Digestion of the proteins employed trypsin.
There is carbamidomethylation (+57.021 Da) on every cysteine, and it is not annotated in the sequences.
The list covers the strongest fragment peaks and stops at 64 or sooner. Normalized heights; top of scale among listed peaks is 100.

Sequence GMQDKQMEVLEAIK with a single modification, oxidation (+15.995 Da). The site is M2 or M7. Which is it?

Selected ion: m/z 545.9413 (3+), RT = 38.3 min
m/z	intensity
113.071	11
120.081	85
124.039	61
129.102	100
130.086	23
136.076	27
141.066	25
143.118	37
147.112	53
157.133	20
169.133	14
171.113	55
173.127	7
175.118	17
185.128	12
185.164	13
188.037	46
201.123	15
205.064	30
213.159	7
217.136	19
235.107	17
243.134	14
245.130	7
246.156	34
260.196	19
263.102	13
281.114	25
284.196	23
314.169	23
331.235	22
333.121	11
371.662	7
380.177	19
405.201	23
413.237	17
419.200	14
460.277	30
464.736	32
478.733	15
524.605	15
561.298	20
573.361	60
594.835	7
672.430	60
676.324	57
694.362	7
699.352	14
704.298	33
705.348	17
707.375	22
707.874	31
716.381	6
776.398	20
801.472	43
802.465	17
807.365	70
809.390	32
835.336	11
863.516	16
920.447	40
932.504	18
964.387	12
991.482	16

Supporting ion data: b2+ at 205.064, b6+ at 704.298 and y8+ at 932.504. Fit: M2, not M7. The position is M2, as in GM(ox)QDKQMEVLEAIK.

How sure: secure
Labelled peaks: 129.10: y1-H2O+; 573.36: y5+; 672.43: y6+; 147.11: y1+; 801.47: y7+; 704.30: b6+; 707.87: y12-NH3++; 205.06: b2+; 460.28: y4+; 141.07: b2-CH4SO+; 130.09: y1-NH3+; 314.17: LEA internal; 331.24: y3+; 707.38: y12-H2O++; 260.20: y2+; 932.50: y8+; 413.24: VLEA internal; 524.61: p-CH4SO+++; 964.39: b8+; 333.12: b3+; 835.34: b7+; 594.84: y10++; 716.38: y12++